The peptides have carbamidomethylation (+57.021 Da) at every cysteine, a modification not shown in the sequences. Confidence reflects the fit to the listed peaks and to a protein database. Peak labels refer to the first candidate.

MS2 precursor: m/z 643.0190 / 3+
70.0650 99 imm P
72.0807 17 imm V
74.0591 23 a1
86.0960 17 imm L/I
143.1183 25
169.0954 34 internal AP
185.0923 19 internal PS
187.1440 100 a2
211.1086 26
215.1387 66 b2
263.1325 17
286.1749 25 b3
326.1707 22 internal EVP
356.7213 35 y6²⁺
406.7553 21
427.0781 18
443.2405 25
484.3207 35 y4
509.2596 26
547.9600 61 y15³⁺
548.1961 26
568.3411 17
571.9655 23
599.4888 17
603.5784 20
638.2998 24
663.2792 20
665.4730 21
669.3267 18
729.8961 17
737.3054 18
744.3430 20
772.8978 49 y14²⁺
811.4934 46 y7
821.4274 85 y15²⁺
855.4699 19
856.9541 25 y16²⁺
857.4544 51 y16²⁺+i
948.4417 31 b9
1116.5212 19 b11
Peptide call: TLAPSMPIDPAVVEVPLR with a sodium ion in place of a proton (+21.982 Da) (unlocalised) (0.35); else other (0.65)

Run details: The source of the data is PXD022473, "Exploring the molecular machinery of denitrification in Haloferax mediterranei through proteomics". Sample species: Haloferax mediterranei ATCC 33500. Digestion: trypsin. Which fragmentation method? CID.